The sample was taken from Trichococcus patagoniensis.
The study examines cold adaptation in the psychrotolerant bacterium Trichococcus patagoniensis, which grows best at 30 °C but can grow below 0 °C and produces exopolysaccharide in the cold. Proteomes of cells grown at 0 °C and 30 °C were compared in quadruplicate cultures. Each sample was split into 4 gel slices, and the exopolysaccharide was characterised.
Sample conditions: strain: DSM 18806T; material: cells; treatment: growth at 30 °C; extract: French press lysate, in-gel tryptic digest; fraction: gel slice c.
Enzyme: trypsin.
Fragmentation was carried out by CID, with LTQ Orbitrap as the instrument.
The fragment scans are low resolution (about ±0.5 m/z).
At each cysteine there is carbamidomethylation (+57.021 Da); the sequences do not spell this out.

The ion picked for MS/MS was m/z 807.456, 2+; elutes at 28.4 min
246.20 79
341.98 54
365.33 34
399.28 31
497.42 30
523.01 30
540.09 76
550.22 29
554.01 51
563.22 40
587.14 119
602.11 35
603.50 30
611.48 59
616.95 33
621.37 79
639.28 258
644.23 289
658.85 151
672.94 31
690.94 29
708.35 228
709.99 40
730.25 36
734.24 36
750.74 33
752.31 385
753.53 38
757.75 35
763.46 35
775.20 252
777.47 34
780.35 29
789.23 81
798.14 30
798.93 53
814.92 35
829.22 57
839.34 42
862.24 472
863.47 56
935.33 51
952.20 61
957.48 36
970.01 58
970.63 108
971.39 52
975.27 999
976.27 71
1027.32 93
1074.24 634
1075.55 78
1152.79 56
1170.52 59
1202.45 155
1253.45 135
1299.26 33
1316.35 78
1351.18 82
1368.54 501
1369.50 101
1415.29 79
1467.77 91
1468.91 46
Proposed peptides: {"VVVNKVLSMGPEDVK": 0.99}
Mods: none | Explained intensity: 75% | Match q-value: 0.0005 | From protein: PTS system mannose-specific EIIAB component (C8U37_10881, A0A2T5IL11) | Location: 275-289 | Protein's organism: Trichococcus patagoniensis | Measured neutral mass: 1612.897 Da | Order not shown by the fragments: P11-E12
Matched peaks:
246.20  y2
587.14  y5
644.23  y6
775.20  y7
862.24  y8
975.27  y9
1074.24  y10
1202.45  y11
658.85  y12(2+)
708.35  y13(2+)
757.75  y14(2+)
540.09  b5
639.28  b6
752.31  b7
839.34  b8
970.63  b9
1027.32  b10
1253.45  b12
1368.54  b13
1467.77  b14
523.01  b5-17
621.37  b6-18
976.27  y9 isotope
1369.50  b13 isotope
1468.91  b14 isotope